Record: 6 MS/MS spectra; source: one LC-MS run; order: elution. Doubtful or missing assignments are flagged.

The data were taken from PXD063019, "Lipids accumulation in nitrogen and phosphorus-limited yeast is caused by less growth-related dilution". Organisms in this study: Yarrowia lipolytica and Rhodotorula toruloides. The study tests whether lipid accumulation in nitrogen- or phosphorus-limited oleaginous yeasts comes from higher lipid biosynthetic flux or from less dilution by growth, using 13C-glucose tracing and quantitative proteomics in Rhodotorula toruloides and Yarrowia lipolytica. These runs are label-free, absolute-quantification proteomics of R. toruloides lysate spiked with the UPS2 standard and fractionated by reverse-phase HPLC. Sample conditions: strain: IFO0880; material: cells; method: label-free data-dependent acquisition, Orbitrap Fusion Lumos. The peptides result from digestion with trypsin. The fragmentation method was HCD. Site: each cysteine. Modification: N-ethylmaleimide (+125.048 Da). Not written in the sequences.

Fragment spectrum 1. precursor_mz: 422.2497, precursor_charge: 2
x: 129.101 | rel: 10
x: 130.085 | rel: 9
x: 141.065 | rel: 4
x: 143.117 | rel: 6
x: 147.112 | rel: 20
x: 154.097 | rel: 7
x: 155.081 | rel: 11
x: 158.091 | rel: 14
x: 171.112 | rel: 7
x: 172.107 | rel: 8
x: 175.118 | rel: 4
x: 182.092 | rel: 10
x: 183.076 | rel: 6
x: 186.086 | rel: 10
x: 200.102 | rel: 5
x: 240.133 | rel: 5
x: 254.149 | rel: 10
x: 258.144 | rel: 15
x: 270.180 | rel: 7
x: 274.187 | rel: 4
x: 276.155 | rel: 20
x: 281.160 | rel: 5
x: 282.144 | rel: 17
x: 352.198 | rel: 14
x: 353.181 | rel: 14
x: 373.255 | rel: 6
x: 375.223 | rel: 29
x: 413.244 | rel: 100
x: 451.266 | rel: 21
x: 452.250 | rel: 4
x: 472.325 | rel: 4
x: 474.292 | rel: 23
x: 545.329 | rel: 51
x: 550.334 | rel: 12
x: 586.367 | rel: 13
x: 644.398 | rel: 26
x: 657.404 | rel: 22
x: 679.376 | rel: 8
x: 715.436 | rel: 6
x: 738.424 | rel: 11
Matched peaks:
mz,ion
147.112,y1 +K
276.155,y2 +E
375.223,y3 +V
474.292,y4 +V
545.329,y5 +A
644.398,y6 +V
715.436,y7 +A
200.102,b2 +QA
129.101,y1-18
130.085,y1-17
258.144,y2-18
182.092,b2-18
183.076,b2-17
281.160,b3-18
282.144,b3-17
352.198,b4-18
353.181,b4-17
451.266,b5-18
452.250,b5-17
550.334,b6-18
679.376,b7-18
172.107,a2
413.244,precursor-18(2+)
143.117,internal-AV-28
171.112,internal-AV
270.180,internal-VAV
Assignment: QAVAVVEK (0.99)
Calculated mass: 842.4862 Da; Precursor error: -1.6 ppm; Intensity explained: 79%; Stretches of unproven order: none
Probable co-eluting peptide: NAANVVVR, 2+, precursor 421.75. Ions: y1 175.118, b2 186.086, y2 274.187, y3 373.255, y4 472.325, y5 586.367, y6 657.404

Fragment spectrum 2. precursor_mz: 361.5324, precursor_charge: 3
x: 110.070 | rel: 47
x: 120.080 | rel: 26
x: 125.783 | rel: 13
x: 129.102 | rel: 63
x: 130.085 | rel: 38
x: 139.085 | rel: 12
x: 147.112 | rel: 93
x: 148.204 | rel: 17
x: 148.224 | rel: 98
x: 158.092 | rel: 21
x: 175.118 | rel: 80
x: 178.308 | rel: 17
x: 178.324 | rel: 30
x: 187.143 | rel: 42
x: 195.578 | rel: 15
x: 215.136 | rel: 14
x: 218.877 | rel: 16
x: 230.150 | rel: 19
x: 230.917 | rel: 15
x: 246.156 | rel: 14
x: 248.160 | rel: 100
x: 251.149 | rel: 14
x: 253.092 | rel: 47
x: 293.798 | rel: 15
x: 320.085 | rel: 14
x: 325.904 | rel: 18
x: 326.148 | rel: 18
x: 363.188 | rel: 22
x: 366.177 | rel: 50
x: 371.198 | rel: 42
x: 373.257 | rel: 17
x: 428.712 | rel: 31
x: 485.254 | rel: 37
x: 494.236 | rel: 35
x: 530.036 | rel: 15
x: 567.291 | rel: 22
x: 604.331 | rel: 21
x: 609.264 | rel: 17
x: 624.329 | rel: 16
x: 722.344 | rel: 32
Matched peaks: none made
Assignment: not identified

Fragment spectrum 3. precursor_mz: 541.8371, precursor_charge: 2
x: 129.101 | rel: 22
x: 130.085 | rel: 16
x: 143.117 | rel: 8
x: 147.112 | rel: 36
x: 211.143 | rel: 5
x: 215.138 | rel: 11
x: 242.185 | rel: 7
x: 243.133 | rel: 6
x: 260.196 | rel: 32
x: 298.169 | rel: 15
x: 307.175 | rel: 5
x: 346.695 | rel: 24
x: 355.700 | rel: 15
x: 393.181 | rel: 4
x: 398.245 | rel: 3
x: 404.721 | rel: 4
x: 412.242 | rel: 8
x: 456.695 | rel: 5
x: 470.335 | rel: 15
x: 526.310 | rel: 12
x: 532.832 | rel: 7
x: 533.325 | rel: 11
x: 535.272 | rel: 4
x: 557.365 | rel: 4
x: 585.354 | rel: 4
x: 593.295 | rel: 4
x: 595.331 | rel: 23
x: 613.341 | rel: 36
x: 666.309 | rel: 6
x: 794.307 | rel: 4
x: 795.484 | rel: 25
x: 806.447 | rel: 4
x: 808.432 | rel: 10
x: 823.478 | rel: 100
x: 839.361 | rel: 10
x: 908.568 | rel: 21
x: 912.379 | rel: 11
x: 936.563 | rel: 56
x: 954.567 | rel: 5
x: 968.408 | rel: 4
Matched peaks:
mz,ion
147.112,y1 +K
260.196,y2 +L
470.335,y4 +PL
557.365,y5 +S
526.310,b6
613.341,b7 +S
307.175,b7(2+)
355.700,b8(2+) +P
823.478,b9 +L
412.242,b9(2+)
936.563,b10 +L
129.101,y1-18
130.085,y1-17
242.185,y2-18
595.331,b7-18
298.169,b7-18(2+)
346.695,b8-18(2+)
806.447,b9-17
795.484,a9
908.568,a10
532.832,precursor-18(2+)
533.325,precursor-17(2+)
211.143,internal-PL
Assignment: RAAGAVSPLLK (0.85) or another sequence or form (0.15)
Calculated mass: 1081.6608 Da; Precursor error: -1.0 ppm; Intensity explained: 83%; Stretches of unproven order: R1-V6

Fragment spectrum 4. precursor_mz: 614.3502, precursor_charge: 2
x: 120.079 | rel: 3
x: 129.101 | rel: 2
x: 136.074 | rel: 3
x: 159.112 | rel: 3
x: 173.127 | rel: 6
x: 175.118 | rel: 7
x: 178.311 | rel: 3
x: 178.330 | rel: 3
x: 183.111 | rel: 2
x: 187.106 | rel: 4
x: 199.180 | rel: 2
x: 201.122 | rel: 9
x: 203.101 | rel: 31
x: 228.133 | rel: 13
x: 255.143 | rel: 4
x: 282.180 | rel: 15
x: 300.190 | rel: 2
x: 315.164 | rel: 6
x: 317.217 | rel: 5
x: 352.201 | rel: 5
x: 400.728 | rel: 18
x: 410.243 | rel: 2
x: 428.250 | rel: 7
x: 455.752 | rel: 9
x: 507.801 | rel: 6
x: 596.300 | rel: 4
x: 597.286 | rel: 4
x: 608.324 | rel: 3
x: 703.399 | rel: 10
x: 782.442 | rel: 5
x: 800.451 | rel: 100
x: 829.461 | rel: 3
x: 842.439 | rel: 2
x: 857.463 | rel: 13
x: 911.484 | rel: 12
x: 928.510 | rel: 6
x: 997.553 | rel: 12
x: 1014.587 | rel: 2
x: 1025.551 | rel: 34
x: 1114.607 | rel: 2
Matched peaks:
mz,ion
703.399,y7
352.201,y7(2+)
800.451,y8 +P
400.728,y8(2+)
928.510,y9 +Q
1114.607,y11 +SV
201.122,b2 +LS
300.190,b3 +V
428.250,b4 +Q
129.101,y1-18
782.442,y8-18
911.484,y9-17
455.752,y9-18(2+)
183.111,b2-18
282.180,b3-18
410.243,b4-18
173.127,a2
159.112,internal-SV-28
187.106,internal-SV
228.133,internal-VQ
315.164,internal-SVQ
Assignment: LSVQPPASTSLK (0.90)
Calculated mass: 1226.6871 Da; Precursor error: -1.0 ppm; Intensity explained: 62%; Stretches of unproven order: P6-K12

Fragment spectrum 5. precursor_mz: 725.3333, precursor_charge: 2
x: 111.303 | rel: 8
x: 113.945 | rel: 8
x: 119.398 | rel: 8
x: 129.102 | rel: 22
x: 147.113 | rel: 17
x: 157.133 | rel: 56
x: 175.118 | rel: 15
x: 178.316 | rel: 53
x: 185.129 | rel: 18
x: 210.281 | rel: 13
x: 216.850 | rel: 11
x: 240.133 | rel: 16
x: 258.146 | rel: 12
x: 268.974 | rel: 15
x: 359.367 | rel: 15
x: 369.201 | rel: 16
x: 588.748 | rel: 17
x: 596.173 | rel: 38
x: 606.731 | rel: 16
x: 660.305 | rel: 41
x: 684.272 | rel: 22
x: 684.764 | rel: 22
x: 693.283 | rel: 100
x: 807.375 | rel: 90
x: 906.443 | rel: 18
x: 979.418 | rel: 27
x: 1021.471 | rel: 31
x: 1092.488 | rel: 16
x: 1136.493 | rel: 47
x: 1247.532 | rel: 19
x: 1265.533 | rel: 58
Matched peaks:
mz,ion
175.118,y1 +R
660.305,y5
807.375,y6 +F
906.443,y7 +V
1021.471,y8 +D
1136.493,y9 +D
1265.533,y10 +E
185.129,b2 +AI
1247.532,y10-18
157.133,a2
Assignment: AIEDDVFNQNER (0.99)
Calculated mass: 1448.6532 Da; Precursor error: -0.8 ppm; Intensity explained: 46%; Stretches of unproven order: A1-I2, N8-E11

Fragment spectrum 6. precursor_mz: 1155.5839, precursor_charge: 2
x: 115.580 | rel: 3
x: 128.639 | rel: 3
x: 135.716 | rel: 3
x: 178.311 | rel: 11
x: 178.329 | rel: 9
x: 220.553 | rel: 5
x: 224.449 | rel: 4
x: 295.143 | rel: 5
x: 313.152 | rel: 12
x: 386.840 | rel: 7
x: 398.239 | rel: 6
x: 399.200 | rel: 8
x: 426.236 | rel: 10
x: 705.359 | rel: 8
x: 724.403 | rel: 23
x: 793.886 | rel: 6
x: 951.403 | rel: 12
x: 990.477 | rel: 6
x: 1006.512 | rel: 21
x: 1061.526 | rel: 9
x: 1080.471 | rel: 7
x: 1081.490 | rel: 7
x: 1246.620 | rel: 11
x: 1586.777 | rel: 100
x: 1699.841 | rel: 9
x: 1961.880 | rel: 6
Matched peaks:
mz,ion
705.359,y6
1246.620,y11
1586.777,y14 +PGW
793.886,y14(2+)
1699.841,y15 +I
1006.512,y18(2+) +PSQ
724.403,b7
1061.526,y19-18(2+)
295.143,internal-QPS-18
313.152,internal-QPS
426.236,internal-PSQI
Assignment: AVQPSQIPGWGAQWVTSNVER (0.90)
Calculated mass: 2309.1553 Da; Precursor error: -0.9 ppm; Intensity explained: 69%; Stretches of unproven order: A1-Q3, P4-Q6, P8-W10, G11-V15, T16-R21